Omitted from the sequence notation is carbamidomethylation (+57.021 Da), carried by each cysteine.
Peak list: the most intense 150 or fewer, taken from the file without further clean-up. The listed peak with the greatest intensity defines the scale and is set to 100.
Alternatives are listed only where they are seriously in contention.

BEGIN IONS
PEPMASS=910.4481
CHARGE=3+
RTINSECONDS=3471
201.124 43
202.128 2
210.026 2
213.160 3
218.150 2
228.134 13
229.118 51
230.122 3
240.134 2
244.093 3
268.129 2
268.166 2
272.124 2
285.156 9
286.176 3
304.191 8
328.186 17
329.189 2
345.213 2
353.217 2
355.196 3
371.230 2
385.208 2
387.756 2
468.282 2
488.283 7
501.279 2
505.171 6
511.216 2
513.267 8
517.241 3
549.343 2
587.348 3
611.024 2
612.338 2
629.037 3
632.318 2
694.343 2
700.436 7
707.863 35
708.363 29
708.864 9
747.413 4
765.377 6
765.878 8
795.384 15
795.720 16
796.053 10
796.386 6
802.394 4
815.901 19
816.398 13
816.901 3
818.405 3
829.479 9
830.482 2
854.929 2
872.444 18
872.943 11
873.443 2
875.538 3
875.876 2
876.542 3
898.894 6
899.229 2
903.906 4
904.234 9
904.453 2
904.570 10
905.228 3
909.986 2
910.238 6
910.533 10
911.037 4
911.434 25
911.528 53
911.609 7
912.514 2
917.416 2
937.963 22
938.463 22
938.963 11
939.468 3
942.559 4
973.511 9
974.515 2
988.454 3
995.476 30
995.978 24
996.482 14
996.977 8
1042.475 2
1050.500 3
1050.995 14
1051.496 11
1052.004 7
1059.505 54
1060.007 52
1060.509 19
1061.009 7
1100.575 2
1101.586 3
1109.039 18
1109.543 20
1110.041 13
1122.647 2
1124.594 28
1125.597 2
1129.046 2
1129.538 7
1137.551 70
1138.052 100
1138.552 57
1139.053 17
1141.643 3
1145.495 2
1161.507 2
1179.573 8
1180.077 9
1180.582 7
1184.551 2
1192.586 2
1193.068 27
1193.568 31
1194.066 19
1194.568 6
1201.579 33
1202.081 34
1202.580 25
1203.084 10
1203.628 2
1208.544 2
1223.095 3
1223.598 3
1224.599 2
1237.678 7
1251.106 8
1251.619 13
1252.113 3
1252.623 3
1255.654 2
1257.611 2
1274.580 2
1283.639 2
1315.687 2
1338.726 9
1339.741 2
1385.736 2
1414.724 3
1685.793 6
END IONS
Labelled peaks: 747.41 = y6 | 973.51 = y8 | 1414.72 = y13 | 707.86 = y13²⁺ | 765.38 = y14²⁺ | 815.90 = y15²⁺ | 872.44 = y16²⁺ | 937.96 = y17²⁺ | 995.48 = y18²⁺ | 1059.51 = y19²⁺ | 1109.04 = y20²⁺ | 1137.55 = y21²⁺ | 1201.58 = y22²⁺ | 1251.11 = y23²⁺ | 229.12 = b2 | 328.19 = b3 | 513.27 = b5 | 612.34 = b6 | 1283.64 = y11-NH3 | 1050.50 = y19-H2O²⁺ | 1051.00 = y19-NH3²⁺ | 1129.05 = y21-NH3²⁺ | 1193.07 = y22-NH3²⁺ | 201.12 = a2 | 904.45 = parent-H2O³⁺ | 213.16 = int LV | 228.13 = int VQ | 244.09 = int QD | 285.16 = int VQG | 202.13 = a2 M+1 | 230.12 = b2 M+1 | 329.19 = b3 M+1 | 708.36 = y13²⁺ M+1 | 708.86 = y13²⁺ M+2 | 765.88 = y14²⁺ M+1 | 816.40 = y15²⁺ M+1 | 816.90 = y15²⁺ M+2 | 872.94 = y16²⁺ M+1 | 873.44 = y16²⁺ M+2 | 938.46 = y17²⁺ M+1 | 938.96 = y17²⁺ M+2 | 939.47 = y17²⁺ M+3 | 974.52 = y8 M+1 | 995.98 = y18²⁺ M+1 | 996.48 = y18²⁺ M+2 | 996.98 = y18²⁺ M+3 | 1051.50 = y19-NH3²⁺ M+1 | 1052.00 = y19-NH3²⁺ M+2 | 1060.01 = y19²⁺ M+1 | 1060.51 = y19²⁺ M+2 | 1061.01 = y19²⁺ M+3 | 1109.54 = y20²⁺ M+1 | 1110.04 = y20²⁺ M+2 | 1138.05 = y21²⁺ M+1 | 1138.55 = y21²⁺ M+2 | 1139.05 = y21²⁺ M+3 | 1193.57 = y22-NH3²⁺ M+1 | 1194.07 = y22-NH3²⁺ M+2 | 1194.57 = y22-NH3²⁺ M+3 | 1202.08 = y22²⁺ M+1 | 1202.58 = y22²⁺ M+2 | 1203.08 = y22²⁺ M+3
Peptide call: DLVQGVQDMITN[Deamidated]GGRGNPEFTNLPR (0.99)
PTMs: deamidation on N12 | Elemental formula: C115H185N35O40S | Theoretical neutral mass: 2728.3239 Da | Explained intensity: 71% | Protein match: Ferredoxin--nitrite reductase (nirA, Q55366) | Species: Synechocystis sp. | Precursor neutral mass: 2728.322 Da | Order not fixed by the main ion series: D1-L2, G13-N17, P18-E19, F20-R25

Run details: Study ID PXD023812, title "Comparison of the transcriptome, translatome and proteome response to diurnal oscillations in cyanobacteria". Source species: Synechocystis sp. PCC 6803 substr. GT-I. Protease for the digest: trypsin. The instrument in this experiment was Q Exactive HF; ions were fragmented by HCD.